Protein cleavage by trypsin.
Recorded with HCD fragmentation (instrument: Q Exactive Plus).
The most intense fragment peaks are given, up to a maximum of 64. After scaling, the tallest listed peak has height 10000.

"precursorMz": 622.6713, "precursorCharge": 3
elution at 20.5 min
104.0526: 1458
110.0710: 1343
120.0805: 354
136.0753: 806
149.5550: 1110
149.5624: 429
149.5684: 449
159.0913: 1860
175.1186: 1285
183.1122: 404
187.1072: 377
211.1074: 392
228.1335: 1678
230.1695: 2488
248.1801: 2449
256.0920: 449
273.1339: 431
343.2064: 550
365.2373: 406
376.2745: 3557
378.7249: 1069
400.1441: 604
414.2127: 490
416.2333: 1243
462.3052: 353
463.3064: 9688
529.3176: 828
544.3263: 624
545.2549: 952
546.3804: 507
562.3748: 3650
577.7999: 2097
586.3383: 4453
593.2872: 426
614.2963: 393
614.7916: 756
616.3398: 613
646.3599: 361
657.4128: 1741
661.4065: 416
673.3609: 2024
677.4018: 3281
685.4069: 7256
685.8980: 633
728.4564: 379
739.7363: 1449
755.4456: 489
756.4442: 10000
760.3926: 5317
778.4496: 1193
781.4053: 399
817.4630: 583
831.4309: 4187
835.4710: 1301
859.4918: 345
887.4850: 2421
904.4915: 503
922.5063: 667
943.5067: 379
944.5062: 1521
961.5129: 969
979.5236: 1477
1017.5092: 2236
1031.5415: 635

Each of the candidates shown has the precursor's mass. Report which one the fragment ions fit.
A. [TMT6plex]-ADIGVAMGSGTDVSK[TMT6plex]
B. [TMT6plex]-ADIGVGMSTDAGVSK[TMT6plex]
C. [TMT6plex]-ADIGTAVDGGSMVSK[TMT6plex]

Result: A, [TMT6plex]-ADIGVAMGSGTDVSK[TMT6plex]. The number of matched b and y ions is 16 for A, 7 for B and 6 for C.

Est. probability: 99%
Identified fragments:
104.0526,Imm-M
187.1072,internal VS
228.1335,internal GVA
230.1695,tag ion
376.2745,y_1
416.2333,b_2
463.3064,y_2
529.3176,b_3
562.3748,y_3
586.3383,b_4
657.4128,a_5
677.4018,y_4
685.4069,b_5
756.4442,b_6
778.4496,y_5
817.4630,y_6-H2O
835.4710,y_6
859.4918,a_7
887.4850,b_7
904.4915,y_7-H2O
922.5063,y_7
944.5062,b_8
961.5129,y_8-H2O
979.5236,y_8
1031.5415,b_9